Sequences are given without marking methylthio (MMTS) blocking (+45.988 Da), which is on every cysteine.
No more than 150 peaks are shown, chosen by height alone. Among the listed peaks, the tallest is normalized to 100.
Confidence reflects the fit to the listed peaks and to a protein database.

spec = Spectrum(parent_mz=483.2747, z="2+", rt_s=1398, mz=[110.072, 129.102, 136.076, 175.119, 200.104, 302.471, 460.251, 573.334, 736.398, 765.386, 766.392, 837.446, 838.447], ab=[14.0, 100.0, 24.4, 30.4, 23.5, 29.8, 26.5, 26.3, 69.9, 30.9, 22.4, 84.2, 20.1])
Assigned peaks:
| m/z | ion |
|---|---|
| 837.446 | y7 |
| 736.398 | y6 |
| 175.119 | y1 |
| 460.251 | y4 |
| 573.334 | y5 |
| 136.076 | imm Y |
| 838.447 | y7 M+1 |
Rank 1: KTYLVGER
Confidence: 99%
Modifications: none; Formula: C43H72N12O13; Precursor error: +0.7 ppm; Matched intensity: 56%; Cleavages seen: 5 of 7; Protein: Probable elongation factor 1-gamma (eef-1G, P54412); Position in protein: 127-134; Organism: Caenorhabditis elegans; Neutral mass: 964.535 Da; Order not shown by the fragments: V5-E7

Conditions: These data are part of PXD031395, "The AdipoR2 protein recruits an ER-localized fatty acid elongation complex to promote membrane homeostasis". Organisms in this study: Caenorhabditis elegans and Homo sapiens. Sample details: material: whole worms; extract: anti-HA immunoprecipitate; method: Q Exactive HF, HCD. Proteolysis: trypsin. Which fragmentation method? HCD.